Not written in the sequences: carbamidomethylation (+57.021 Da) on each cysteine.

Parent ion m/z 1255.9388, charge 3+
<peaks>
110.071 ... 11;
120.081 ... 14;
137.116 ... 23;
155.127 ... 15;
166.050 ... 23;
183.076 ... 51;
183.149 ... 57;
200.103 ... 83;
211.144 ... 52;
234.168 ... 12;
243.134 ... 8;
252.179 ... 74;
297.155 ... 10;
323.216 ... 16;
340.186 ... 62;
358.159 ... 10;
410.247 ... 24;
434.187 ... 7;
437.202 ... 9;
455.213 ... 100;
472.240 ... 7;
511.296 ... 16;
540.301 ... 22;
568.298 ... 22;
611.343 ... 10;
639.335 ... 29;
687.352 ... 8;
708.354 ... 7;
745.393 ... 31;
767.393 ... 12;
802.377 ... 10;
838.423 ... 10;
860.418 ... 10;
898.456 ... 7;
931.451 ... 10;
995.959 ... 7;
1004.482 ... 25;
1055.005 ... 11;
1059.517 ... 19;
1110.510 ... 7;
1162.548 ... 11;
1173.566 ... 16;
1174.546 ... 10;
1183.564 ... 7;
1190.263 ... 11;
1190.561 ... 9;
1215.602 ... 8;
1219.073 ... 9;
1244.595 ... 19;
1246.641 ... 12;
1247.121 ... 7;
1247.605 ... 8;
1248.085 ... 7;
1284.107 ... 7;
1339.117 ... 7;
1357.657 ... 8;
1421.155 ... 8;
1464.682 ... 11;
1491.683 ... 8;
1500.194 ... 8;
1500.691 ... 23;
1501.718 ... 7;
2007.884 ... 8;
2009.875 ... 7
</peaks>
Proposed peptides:
1. AQPLEDLASFQELSQTPGHTEELANGAADSFTSAPK(+8.01) | 99%
Modifications: a heavy SILAC label on K36; Chemical formula: C156[13C]6H249N41[15N]2O60; Theoretical neutral mass: 3764.7897 Da; Mass error: +1.3 ppm; Intensity explained: 82%; Backbone bonds with an ion: 21 of 35; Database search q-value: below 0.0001; Source protein: Proliferation marker protein Ki-67 (MKI67, P46013); Taxon: Homo sapiens; Measured neutral mass: 3764.795 Da; Order taken from the database: A1-Q2, E5-L7, F10-E12, S14-Q15, P17-E22, G26-A27, S30-F31, T32-S33
Marked peaks:
<peaks>
110.071 ... 11 Imm-H;
120.081 ... 14 Imm-F;
137.116 ... 23 y1-H2O;
155.127 ... 15 y1;
166.050 ... 23 unknown;
183.076 ... 51 b2-NH3;
183.149 ... 57 internal PL-CO;
200.103 ... 83 b2;
211.144 ... 52 internal PL;
234.168 ... 12 y2-H2O;
243.134 ... 8 internal LE;
252.179 ... 74 y2;
297.155 ... 10 b3;
323.216 ... 16 y3;
340.186 ... 62 internal PLE;
358.159 ... 10 internal LED;
410.247 ... 24 b4;
434.187 ... 7 unknown;
437.202 ... 9 unknown;
455.213 ... 100 internal PLED;
472.240 ... 7 unknown;
511.296 ... 16 y5;
540.301 ... 22 unknown;
568.298 ... 22 internal PLEDL;
611.343 ... 10 unknown;
639.335 ... 29 internal PLEDLA;
687.352 ... 8 unknown;
708.354 ... 7 unknown;
745.393 ... 31 y7;
767.393 ... 12 b7;
802.377 ... 10 unknown;
838.423 ... 10 b8;
860.418 ... 10 y8;
898.456 ... 7 unknown;
931.451 ... 10 y9;
995.959 ... 7 y20-NH3++;
1004.482 ... 25 y20++;
1055.005 ... 11 y21++;
1059.517 ... 19 y11;
1110.510 ... 7 y22-NH3++;
1162.548 ... 11 y23++;
1173.566 ... 16 y12;
1174.546 ... 10 unknown;
1183.564 ... 7 b11-NH3;
1190.263 ... 11 unknown;
1190.561 ... 9 unknown;
1215.602 ... 8 unknown;
1219.073 ... 9 y24++;
1244.595 ... 19 y13;
1246.641 ... 12 unknown;
1247.121 ... 7 unknown;
1247.605 ... 8 unknown;
1248.085 ... 7 unknown;
1284.107 ... 7 unknown;
1339.117 ... 7 y26-NH3++;
1357.657 ... 8 y14;
1421.155 ... 8 y27++;
1464.682 ... 11 y28++;
1491.683 ... 8 y29-NH3++;
1500.194 ... 8 y29++;
1500.691 ... 23 y29++ isotope;
1501.718 ... 7 unknown;
2007.884 ... 8 unknown;
2009.875 ... 7 unknown
</peaks>

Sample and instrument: Species: Homo sapiens. The proteins had been digested by trypsin. Instrument: Q Exactive, HCD.